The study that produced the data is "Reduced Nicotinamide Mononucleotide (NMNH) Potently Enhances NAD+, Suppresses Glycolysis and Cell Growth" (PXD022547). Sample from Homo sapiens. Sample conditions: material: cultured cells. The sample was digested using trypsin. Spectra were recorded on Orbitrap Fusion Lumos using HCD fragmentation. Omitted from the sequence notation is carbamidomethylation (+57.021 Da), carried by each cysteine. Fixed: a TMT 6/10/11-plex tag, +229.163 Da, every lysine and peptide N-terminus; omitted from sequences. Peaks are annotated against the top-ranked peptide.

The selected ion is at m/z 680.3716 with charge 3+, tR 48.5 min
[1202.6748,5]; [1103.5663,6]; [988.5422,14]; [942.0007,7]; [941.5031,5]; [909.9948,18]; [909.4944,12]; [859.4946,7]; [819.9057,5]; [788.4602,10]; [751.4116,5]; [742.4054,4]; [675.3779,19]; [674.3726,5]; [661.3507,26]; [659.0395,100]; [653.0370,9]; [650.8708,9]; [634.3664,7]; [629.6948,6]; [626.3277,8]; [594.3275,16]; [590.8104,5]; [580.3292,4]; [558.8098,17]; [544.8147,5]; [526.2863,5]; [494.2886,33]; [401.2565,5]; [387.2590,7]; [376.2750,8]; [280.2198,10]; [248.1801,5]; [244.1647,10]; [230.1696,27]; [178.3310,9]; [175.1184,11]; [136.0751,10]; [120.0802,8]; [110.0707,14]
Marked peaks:
mz,ion
175.1184,y1 +R
675.3779,y7
788.4602,y8 +L
859.4946,y9 +A
988.5422,y10 +E
1103.5663,y11 +D
526.2863,b5(2+)
590.8104,b6(2+) +E
626.3277,b7(2+) +A
659.0395,p-64(3+)
674.3726,p-18(3+)
230.1696,intact tag
Sequence: KM(+15.99)MADEALGSGLVSR (0.45); or KMM(+15.99)ADEALGSGLVSR (0.40)
Too few site-determining ions to place the modification firmly.
Source protein: Delta(3,5)-Delta(2,4)-dienoyl-CoA isomerase, mitochondrial (ECH1, Q13011)
Species: Homo sapiens
Neutral mass: 2038.093 Da